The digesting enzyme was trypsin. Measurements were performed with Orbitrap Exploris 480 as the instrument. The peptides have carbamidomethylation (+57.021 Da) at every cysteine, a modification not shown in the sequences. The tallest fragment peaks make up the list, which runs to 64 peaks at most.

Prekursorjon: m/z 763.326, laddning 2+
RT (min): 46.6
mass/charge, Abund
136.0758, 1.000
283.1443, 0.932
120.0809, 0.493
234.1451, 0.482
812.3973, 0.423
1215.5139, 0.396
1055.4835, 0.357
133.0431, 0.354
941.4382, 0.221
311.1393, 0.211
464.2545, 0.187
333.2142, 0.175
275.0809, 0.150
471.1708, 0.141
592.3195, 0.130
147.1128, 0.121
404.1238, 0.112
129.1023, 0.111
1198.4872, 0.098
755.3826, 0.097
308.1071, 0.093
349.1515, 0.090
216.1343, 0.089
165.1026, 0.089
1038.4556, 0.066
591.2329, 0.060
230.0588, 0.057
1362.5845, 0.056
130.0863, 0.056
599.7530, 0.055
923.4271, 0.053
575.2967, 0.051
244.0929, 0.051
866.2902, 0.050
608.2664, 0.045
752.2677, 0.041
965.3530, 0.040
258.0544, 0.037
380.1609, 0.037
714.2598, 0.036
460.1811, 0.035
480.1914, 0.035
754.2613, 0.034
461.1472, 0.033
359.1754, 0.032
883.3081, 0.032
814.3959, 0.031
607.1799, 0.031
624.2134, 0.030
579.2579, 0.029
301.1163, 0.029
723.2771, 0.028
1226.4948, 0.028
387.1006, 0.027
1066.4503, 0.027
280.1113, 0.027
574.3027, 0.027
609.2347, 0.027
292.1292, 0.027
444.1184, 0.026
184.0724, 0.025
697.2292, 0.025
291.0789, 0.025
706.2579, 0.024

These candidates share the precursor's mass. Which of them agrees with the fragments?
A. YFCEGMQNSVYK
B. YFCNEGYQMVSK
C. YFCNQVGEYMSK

Answer: B
Matched ions (b and y): 7 for A, 15 for B and 9 for C.

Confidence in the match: 99%
Explained peaks: y1 +K 147.1128; y2 +S 234.1451; y3 +V 333.2142; y4 +M 464.2545; y5 +Q 592.3195; y6 +Y 755.3826; y7 +G 812.3973; y8 +E 941.4382; y9 +N 1055.4835; y10 +C 1215.5139; y10^2 608.2664; y11 +F 1362.5845; b2 +YF 311.1393; b3 +C 471.1708; b5 +NE 714.2598; y1-18 129.1023; y1-17 130.0863; y2-18 216.1343; y5-18 574.3027; y8-18 923.4271; y9-17 1038.4556; y10-17 1198.4872; y10-17^2 599.7530; b5-17 697.2292; a2 283.1443; int(NE) 244.0929; int(CN) 275.0809; int(FC-28) 280.1113; int(YQ) 292.1292; int(NEG) 301.1163; int(FC) 308.1071; int(GYQ) 349.1515; int(QMV) 359.1754; int(CNE) 404.1238; int(CNEG) 461.1472; int(GYQM) 480.1914; imm F 120.0809; imm C(cam) 133.0431; imm Y 136.0758